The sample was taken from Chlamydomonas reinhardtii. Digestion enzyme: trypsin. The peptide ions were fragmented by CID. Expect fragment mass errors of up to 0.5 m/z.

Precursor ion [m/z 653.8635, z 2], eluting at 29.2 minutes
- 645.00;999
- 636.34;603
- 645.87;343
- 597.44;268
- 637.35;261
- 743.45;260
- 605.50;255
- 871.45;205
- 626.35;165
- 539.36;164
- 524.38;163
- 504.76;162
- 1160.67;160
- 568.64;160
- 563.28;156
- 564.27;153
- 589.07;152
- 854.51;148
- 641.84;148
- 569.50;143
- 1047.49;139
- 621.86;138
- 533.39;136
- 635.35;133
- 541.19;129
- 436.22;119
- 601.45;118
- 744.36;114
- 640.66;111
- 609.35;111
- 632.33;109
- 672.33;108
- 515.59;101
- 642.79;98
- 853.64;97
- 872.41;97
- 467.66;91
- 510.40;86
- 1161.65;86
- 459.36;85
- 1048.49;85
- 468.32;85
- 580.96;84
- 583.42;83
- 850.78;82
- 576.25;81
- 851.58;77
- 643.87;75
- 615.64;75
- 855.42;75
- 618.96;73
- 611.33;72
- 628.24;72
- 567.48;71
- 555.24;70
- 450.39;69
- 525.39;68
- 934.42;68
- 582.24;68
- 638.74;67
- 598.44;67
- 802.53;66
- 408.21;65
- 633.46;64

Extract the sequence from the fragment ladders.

Precursor m/z 653.8635, charge 2+, neutral mass 1305.712 Da.

The y series goes from the C-terminus, and its starting value is water plus a proton (19.018):
y? 601.45: +582.43 = a stretch that the mass alone does not identify
y? 672.33: +70.88 = A
y? 743.45: +71.12 = A
y? 871.45: +128.00 = K/Q
From the end of the y ladder to the whole peptide (MH+): 435.27 = a stretch that the mass alone does not identify

Series: b; read from: N-terminus; start: a proton (1.007):
b? 436.22: +435.21 = a stretch that the mass alone does not identify
b? 635.35: +199.13 = a gap that could be A + K/Q
b? 934.42: +299.07 = a gap that could be L/I + W
b? 1047.49: +113.07 = L/I
b? 1160.67: +113.18 = L/I
From the final b ion to the whole peptide (MH+ minus water): 128.04 = K/Q

From b 934.42, y 601.45 and the neutral mass: 228.14 = a gap that could be D + L/I, or E + V, or M + P, or N + N

So far the sequence reads <gap 435.21>(K/Q)AA<gap 228.14>LL(K/Q), with masses in place of the unread parts. Read L as L or I.

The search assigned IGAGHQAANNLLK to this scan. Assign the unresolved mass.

435.21 = IGAGH (calculated 435.223)
228.14 = NN (calculated 228.086)
Its calculated mass is 1305.715 Da, and the precursor gives 1305.712.

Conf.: 0.99
Peak identities:
* 408.21 = a5
* 436.22 = b5
* 504.76 = y9^2
* 533.39 = y10^2
* 583.42 = y5-18
* 597.44 = y12^2
* 601.45 = y5
* 635.35 = b7
* 645.00 = parent-18^2
* 672.33 = y6
* 743.45 = y7
* 744.36 = y7 M+1
* 802.53 = b9-18
* 854.51 = y8-17
* 855.42 = y8-17 M+1
* 871.45 = y8
* 872.41 = y8 M+1
* 934.42 = b10
* 1047.49 = b11
* 1048.49 = b11 M+1
* 1160.67 = b12
* 1161.65 = b12 M+1